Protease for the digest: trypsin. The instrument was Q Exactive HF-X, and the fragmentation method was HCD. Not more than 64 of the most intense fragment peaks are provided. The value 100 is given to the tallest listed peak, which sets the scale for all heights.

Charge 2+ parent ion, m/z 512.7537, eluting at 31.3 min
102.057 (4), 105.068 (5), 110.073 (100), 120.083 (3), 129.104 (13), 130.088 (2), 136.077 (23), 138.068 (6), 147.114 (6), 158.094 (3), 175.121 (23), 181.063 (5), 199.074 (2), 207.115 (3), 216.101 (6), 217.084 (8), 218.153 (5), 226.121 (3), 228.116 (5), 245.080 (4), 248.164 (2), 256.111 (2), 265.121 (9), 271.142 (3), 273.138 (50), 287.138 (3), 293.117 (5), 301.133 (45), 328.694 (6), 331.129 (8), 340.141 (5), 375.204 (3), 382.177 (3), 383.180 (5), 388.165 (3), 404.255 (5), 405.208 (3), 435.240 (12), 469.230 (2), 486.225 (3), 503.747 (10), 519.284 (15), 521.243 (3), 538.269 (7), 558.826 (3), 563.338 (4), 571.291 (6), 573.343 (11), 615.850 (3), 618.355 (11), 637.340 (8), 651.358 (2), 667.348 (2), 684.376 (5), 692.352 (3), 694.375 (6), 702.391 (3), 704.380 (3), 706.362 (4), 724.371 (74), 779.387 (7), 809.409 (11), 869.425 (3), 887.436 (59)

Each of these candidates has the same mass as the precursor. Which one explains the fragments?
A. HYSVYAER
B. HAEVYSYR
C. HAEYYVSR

A

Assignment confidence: 0.99
Matched peaks: 102.057 imm(E); 110.073 imm(H); 136.077 imm(Y); 158.094 y1-NH3+; 175.121 y1+; 273.138 a2+; 287.138 y2-NH3+; 301.133 b2+; 375.204 y3+; 388.165 b3+; 469.230 b4-H2O+; 503.747 precursor-H2O++; 521.243 y4-NH3+; 538.269 y4+; 637.340 y5+; 706.362 y6-H2O+; 724.371 y6+; 869.425 y7-H2O+; 887.436 y7+